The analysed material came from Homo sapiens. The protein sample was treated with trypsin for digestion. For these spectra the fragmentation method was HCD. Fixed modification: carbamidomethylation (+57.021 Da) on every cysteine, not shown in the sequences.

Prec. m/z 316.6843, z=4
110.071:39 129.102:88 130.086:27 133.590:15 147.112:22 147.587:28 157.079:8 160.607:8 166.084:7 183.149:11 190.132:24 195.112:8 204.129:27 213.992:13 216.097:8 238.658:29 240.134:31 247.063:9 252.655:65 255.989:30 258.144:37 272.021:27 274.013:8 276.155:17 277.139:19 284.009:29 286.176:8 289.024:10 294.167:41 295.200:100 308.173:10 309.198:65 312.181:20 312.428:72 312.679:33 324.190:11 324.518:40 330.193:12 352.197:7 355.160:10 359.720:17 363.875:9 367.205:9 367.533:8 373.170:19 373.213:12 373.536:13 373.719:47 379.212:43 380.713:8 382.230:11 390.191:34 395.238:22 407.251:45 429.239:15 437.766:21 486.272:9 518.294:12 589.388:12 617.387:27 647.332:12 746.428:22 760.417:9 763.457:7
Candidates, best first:
  HRLPLEKNEK (confidence 99%)
Mods: none | Chemical formula: C55H94N18O16 | Precursor error: -1.1 ppm | Share of listed intensity explained: 58% | Precursor neutral mass: 1262.708 Da | Order taken from the database: H1-R2
Peaks accounted for:
110.071	imm(H)
129.102	y1-18
130.086	y1-17
147.112	y1
147.587	b2^2+
204.129	b3^2+
252.655	b4^2+
258.144	y2-18
276.155	y2
277.139	b2-17
294.167	b2
309.198	b5^2+
312.181	prec-18^4+
312.428	prec-17^4+
312.679	prec-17^4+ isotope
324.190	y8^3+
330.193	b8^3+
373.170	y3-17
373.719	b6^2+
380.713	y6^2+
407.251	b3
429.239	y7^2+
437.766	b7^2+
486.272	b8-17^2+
518.294	y4
589.388	a5
617.387	b5
647.332	y5
746.428	b6
760.417	y6